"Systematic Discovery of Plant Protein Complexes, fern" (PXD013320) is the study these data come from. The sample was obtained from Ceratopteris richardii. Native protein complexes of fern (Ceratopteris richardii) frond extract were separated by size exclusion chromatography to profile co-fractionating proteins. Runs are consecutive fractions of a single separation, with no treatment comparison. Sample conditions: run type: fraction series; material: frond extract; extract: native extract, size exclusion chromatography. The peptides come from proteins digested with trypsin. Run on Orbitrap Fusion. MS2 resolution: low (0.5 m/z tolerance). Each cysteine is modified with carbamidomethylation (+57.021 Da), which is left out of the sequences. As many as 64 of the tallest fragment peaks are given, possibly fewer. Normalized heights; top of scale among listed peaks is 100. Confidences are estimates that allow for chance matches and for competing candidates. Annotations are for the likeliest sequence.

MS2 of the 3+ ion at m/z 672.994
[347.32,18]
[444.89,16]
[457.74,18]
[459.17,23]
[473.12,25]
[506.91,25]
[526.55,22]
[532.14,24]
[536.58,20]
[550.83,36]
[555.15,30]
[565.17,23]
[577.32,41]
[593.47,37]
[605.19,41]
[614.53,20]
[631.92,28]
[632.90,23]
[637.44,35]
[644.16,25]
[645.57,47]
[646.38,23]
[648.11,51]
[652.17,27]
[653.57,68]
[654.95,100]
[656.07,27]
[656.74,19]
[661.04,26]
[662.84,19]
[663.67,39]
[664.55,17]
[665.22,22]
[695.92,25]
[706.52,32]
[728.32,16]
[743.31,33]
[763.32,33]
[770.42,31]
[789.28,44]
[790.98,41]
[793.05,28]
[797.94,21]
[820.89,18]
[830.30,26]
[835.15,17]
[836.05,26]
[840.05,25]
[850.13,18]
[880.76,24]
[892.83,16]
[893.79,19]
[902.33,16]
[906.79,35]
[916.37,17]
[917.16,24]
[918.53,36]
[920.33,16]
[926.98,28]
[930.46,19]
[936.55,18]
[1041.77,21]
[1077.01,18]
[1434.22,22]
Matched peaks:
y3	347.32
y7	789.28
y12^2	656.74
b4	577.32
b5	706.52
b7	916.37
b9^2	550.83
b12^2	743.31
b14^2	836.05
b15^2	892.83
y8^2 or b7^2	459.17
Putative peptide: M[+15.9949]HYEEPLALQQENAISK
Reliability: secure
Chemical formula: C87H137N23O30S; Explained intensity: 17%; Cleavages seen: 8 of 16; Protein: Uncharacterized protein (KP509_34G055000, A0A8T2QK62); Protein positions: 2645-2661